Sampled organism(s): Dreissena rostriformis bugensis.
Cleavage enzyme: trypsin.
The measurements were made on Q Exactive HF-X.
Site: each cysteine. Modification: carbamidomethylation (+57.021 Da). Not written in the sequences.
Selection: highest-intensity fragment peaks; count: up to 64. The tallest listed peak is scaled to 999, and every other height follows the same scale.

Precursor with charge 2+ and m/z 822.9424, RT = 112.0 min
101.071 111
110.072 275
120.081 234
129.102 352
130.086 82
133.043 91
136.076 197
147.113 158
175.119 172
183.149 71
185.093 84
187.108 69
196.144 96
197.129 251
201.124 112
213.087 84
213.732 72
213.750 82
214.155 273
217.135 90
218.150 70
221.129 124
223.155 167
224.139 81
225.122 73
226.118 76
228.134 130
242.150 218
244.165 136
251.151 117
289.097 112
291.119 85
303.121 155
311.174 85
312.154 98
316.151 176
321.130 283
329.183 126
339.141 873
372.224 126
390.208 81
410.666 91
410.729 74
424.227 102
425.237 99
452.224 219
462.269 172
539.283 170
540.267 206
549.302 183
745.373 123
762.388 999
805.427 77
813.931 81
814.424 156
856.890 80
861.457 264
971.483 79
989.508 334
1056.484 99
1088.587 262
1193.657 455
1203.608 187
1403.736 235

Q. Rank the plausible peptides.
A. QLSLDVQVPFQSQR, almost certain

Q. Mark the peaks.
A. 101.071 (a1); 120.081 (F immonium); 175.119 (y1); 197.129 (VP internal); 201.124 (LS internal); 214.155 (a2); 224.139 (b2-H2O); 225.122 (b2-NH3); 228.134 (VQ internal); 242.150 (b2); 311.174 (b3-H2O); 312.154 (b3-NH3); 316.151 (SLD internal); 329.183 (b3); 390.208 (y3); 425.237 (b4-NH3); 539.283 (b5-H2O); 540.267 (b5-NH3); 745.373 (y6-NH3); 762.388 (y6); 813.931 (precursor-H2O++); 814.424 (precursor-NH3++); 861.457 (y7); 989.508 (y8); 1088.587 (y9); 1203.608 (y10); 1403.736 (y12)

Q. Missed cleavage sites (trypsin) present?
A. No, none.